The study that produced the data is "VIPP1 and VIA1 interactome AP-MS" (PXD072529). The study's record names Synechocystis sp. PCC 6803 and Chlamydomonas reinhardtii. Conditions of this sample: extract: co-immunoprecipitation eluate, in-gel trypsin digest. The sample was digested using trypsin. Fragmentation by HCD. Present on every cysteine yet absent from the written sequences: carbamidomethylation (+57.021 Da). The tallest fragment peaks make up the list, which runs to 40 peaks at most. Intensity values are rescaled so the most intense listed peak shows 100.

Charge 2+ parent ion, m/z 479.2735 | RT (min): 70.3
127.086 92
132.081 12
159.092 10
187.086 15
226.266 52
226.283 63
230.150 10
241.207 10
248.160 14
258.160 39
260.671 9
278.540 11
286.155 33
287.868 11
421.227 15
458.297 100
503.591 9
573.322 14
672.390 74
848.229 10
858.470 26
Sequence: VWVDPLTK (prob. 99%)
Intensity explained: 53% | Bond coverage: 5 of 7 | Measured neutral mass: 956.532 Da | Order not fixed by the main ion series: P5-L6, T7-K8
Ions assigned:
127.086 92 unassigned
132.081 12 unassigned
159.092 10 Imm-W
187.086 15 unassigned
226.266 52 unassigned
226.283 63 unassigned
230.150 10 y2-18
241.207 10 unassigned
248.160 14 y2
258.160 39 a2
260.671 9 unassigned
278.540 11 unassigned
286.155 33 b2
287.868 11 unassigned
421.227 15 y7-17(2+)
458.297 100 y4
503.591 9 unassigned
573.322 14 y5
672.390 74 y6
848.229 10 unassigned
858.470 26 y7